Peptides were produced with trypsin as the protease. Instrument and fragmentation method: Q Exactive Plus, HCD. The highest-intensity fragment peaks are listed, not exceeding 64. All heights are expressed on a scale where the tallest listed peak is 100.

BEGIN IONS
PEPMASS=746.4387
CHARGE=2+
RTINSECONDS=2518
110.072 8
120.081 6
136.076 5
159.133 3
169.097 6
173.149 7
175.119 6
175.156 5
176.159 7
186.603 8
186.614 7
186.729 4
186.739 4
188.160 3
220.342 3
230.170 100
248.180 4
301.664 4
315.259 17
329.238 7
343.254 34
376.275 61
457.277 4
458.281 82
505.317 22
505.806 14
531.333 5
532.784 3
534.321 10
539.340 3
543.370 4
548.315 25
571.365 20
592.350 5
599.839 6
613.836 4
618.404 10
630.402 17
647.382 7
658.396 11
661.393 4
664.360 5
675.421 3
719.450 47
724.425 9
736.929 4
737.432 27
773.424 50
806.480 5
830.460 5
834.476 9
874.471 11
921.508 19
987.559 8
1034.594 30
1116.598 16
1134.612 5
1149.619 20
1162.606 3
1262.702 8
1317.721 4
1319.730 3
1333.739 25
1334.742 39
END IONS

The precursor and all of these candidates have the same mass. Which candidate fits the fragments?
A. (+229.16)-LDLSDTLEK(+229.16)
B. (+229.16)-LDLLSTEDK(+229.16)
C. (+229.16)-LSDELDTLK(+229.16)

It's A: (+229.16)-LDLSDTLEK(+229.16).

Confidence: confident
Labelled peaks: y1 (376.28), y2 (505.32), y3 (618.40), y4 (719.45), y5 (834.48), y6 (921.51), y7 (1034.59), y8 (1149.62), b1 (343.25), b2 (458.28), b3 (571.37), b4 (658.40), b5 (773.42), b6 (874.47), b7 (987.56), b8 (1116.60), a1 (315.26), a3 (543.37), a4 (630.40), p-H2O²⁺ (737.43), whole tag (230.17)